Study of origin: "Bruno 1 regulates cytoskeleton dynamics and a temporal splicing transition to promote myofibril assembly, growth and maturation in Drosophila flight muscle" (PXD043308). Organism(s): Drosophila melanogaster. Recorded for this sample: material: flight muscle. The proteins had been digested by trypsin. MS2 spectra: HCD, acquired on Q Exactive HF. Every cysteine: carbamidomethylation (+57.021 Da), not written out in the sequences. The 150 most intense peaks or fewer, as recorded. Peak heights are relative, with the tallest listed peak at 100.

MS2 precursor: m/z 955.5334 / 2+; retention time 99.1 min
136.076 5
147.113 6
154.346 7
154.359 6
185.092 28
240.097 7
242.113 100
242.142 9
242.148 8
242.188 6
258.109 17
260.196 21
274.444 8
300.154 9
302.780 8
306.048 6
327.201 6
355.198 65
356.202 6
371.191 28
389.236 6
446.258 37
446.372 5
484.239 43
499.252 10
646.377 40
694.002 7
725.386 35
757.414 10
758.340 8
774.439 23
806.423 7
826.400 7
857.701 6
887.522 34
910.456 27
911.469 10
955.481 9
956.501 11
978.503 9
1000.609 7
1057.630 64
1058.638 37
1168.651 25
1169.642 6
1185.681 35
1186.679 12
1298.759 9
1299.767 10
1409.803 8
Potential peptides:
1. (ac)-AAGLEQLQGLLQSLGELK	firm, 99%
PTMs: acetylation on the N-terminus | Theoretical neutral mass: 1909.0520 Da | Error: +0.1 ppm | Explained intensity: 85% | Cleavages seen: 15 of 17 | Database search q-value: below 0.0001 | Protein match: Reticulon-like protein (Rtnl1-RD, C6TP45) | Species: Drosophila melanogaster | Residues whose order the peaks leave open: A1-A2, S13-L14
Annotation:
y1 +K	147.113
y2 +L	260.196
y3 +E	389.236
y4 +G	446.258
y6 +SL	646.377
y7 +Q	774.439
y8 +L	887.522
y9 +L	1000.609
y10 +G	1057.630
y11 +Q	1185.681
y12 +L	1298.759
b2 +(ac)-AA	185.092
b3 +G	242.113
b4 +L	355.198
b5 +E	484.239
b7 +QL	725.386
b9 +QG	910.456
y2-H2O	242.188
y7-NH3	757.414
y11-NH3	1168.651
y13-NH3	1409.803
a4	327.201
int EQ-H2O	240.097
int QL	242.148
int EQ	258.109
int GLE	300.154
int LEQ	371.191
int EQLQ	499.252
b4 isotope	356.202
y10 isotope	1058.638
y11 isotope	1186.679
y12 isotope	1299.767